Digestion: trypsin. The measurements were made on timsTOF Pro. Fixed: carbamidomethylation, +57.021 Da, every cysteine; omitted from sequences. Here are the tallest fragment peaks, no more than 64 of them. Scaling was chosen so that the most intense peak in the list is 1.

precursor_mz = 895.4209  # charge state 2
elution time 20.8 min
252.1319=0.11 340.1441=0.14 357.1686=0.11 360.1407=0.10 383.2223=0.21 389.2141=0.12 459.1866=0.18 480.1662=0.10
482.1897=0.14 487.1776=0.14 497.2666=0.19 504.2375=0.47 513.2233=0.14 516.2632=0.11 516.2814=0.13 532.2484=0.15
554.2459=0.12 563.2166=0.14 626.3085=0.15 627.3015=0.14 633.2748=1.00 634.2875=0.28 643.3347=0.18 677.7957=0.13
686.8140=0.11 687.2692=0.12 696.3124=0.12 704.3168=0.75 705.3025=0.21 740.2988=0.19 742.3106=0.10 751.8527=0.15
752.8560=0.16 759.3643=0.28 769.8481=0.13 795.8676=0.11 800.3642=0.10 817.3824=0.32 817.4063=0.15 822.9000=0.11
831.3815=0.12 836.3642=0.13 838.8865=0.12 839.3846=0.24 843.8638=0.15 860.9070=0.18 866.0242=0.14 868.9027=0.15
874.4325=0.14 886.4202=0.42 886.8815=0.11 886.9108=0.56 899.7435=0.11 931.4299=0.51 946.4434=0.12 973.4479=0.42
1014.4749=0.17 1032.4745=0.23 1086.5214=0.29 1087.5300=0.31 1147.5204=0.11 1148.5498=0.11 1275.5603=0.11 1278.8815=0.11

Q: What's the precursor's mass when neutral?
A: The m/z less the proton mass (1.00728), all multiplied by 2, is 1788.827 Da.

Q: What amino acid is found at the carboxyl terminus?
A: Residue: lysine (K).

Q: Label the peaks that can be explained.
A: b4-H2O = 383.2223 | y3 = 389.2141 | internal-EDNQ = 487.1776 | b5-H2O = 497.2666 | y4 = 504.2375 | b6-NH3 = 626.3085 | y5 = 633.2748 | b6 = 643.3347 | y12-NH3++ = 686.8140 | y6 = 704.3168 | y13++ = 751.8527 | y7-NH3 = 800.3642 | y7 = 817.4063 | y15++ = 838.8865 | y15++ isotope = 839.3846 | precursor-H2O++ = 886.4202 | precursor-NH3++ = 886.9108 | y8 = 931.4299 | b9 = 973.4479 | y9-H2O = 1014.4749 | y9 = 1032.4745 | b10 = 1086.5214 | b10 isotope = 1087.5300 | y10 = 1147.5204 | y11 = 1275.5603

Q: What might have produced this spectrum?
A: LSSLNQDTNLAEDNQK (confident, 99%)

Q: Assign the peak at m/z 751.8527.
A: m/z 751.8527 corresponds to y13++, i.e. the last 13 residues (LNQDTNLAEDNQK), charge 2+.